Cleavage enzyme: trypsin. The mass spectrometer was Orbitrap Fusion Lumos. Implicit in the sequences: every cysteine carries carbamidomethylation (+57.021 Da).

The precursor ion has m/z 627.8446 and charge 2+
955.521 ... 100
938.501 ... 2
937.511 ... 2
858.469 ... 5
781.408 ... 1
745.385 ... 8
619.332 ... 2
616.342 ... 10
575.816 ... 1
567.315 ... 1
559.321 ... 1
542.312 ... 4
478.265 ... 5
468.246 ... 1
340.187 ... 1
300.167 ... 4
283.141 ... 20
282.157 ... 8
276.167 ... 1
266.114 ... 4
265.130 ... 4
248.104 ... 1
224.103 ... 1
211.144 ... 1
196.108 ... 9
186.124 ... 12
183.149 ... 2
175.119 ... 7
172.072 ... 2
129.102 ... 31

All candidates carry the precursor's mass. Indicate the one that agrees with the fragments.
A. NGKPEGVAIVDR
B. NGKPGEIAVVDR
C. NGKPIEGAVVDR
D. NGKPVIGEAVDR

(C)
Matched b and y ions by option: 7 for A, 8 for B, 10 for C and 7 for D.

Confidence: very strong
Annotated peaks: 955.521 = y9, 283.141 = b3-NH3, 186.124 = internal-GK, 616.342 = y6, 745.385 = y7, 282.157 = b3-H2O, 175.119 = y1, 478.265 = y9²⁺, 858.469 = y8, 542.312 = y10²⁺, 300.167 = b3, 619.332 = precursor-NH3²⁺, 183.149 = internal-PI-CO, 937.511 = y9-H2O, 172.072 = b2, 938.501 = y9-NH3, 211.144 = internal-PI, 340.187 = internal-PIE, 567.315 = internal-PIEGAV, 559.321 = y5, 468.246 = internal-PIEGA